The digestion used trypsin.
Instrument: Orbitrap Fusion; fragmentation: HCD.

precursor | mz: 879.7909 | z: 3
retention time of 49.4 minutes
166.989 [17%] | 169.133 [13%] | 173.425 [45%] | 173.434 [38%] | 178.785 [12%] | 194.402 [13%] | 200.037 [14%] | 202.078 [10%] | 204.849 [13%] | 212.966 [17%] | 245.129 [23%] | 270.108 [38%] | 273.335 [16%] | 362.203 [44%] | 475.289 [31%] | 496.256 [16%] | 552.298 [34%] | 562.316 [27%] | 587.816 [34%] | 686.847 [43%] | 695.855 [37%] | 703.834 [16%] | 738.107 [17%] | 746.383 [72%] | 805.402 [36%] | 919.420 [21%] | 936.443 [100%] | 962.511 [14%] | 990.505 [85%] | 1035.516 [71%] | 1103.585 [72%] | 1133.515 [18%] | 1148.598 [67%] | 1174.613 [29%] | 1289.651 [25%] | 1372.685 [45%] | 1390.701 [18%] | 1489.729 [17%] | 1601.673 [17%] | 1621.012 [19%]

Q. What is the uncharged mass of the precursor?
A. Multiplying (m/z − 1.00728) by 3 gives a neutral mass of 2636.351 Da.

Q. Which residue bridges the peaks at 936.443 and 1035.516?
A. Subtraction gives 99.073, which matches the residue mass of valine (V) (99.068).

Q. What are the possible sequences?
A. FAERLEPFIADTVLVMNESISQK, high

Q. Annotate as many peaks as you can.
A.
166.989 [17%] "?" | 169.133 [13%] "?" | 173.425 [45%] "?" | 173.434 [38%] "?" | 178.785 [12%] "?" | 194.402 [13%] "?" | 200.037 [14%] "?" | 202.078 [10%] "?" | 204.849 [13%] "?" | 212.966 [17%] "?" | 245.129 [23%] "internal-PF" | 270.108 [38%] "?" | 273.335 [16%] "?" | 362.203 [44%] "y(3)" | 475.289 [31%] "y(4)" | 496.256 [16%] "?" | 552.298 [34%] "b(9)++" | 562.316 [27%] "y(5)" | 587.816 [34%] "b(10)++" | 686.847 [43%] "b(12)-H2O++" | 695.855 [37%] "b(12)++" | 703.834 [16%] "?" | 738.107 [17%] "?" | 746.383 [72%] "b(6)" | 805.402 [36%] "y(7)" | 919.420 [21%] "y(8)-NH3" | 936.443 [100%] "y(8)" | 962.511 [14%] "a(8)" | 990.505 [85%] "b(8)" | 1035.516 [71%] "y(9)" | 1103.585 [72%] "b(9)" | 1133.515 [18%] "?" | 1148.598 [67%] "y(10)" | 1174.613 [29%] "?" | 1289.651 [25%] "b(11)" | 1372.685 [45%] "b(12)-H2O" | 1390.701 [18%] "b(12)" | 1489.729 [17%] "?" | 1601.673 [17%] "?" | 1621.012 [19%] "?"

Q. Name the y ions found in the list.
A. y3, y4, y5, y7, y8, y9 and y10.

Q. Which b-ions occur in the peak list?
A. b6, b8, b9, b10, b11 and b12.

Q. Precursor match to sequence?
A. The mass error is -0.4 ppm, as the calculated m/z is 879.7913.

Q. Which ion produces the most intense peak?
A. At m/z 936.443: y(8), corresponding to the last 8 residues (MNESISQK), charge 1+.